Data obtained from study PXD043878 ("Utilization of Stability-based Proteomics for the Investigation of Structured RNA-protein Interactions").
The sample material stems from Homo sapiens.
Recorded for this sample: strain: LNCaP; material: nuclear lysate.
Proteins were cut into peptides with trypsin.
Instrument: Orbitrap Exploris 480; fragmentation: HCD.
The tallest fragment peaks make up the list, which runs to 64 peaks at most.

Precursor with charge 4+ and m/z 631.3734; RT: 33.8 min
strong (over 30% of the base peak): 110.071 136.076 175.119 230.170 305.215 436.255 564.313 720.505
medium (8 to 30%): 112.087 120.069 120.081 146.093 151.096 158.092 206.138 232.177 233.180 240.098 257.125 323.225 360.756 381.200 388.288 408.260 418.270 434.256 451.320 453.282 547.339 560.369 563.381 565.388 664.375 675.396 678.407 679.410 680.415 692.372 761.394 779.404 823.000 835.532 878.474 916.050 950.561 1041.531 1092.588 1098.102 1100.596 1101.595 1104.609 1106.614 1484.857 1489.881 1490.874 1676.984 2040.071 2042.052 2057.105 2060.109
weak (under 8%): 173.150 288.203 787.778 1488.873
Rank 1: (+304.21)-MQQSVYVK(+304.21)DDK(+304.21)IR (prob. 0.99)
Modifications: a TMTpro tag on the N-terminus, a TMTpro tag on K8 and a TMTpro tag on K11; Chemical formula: C93[13C]21H191N23[15N]6O31S; Theoretical neutral mass: 2521.4508 Da; Precursor error: +5.4 ppm; Explained intensity: 52%; Backbone bonds with an ion: 11 of 12; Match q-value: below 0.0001; Source protein: Kinectin (KTN1, Q86UP2); Protein positions: 671-683; Species: Homo sapiens; Precursor neutral mass: 2521.464 Da; Order taken from the database: V7-K8
Assignments:
| m/z | ion |
|---|---|
| 175.12 | y1 |
| 288.20 | y2 |
| 720.51 | y3 |
| 360.76 | y3^2+ |
| 835.53 | y4 |
| 418.27 | y4^2+ |
| 950.56 | y5 |
| 823.00 | y8^2+ |
| 916.05 | y10^2+ |
| 436.26 | b1 |
| 564.31 | b2 |
| 692.37 | b3 |
| 779.40 | b4 |
| 878.47 | b5 |
| 1041.53 | b6 |
| 158.09 | y1-17 |
| 761.39 | b4-18 |
| 408.26 | a1 |
| 664.38 | a3 |
| 257.13 | int QQ |
| 112.09 | Imm-R-17 |
| 136.08 | Imm-Y |
| 305.22 | cleaved tag |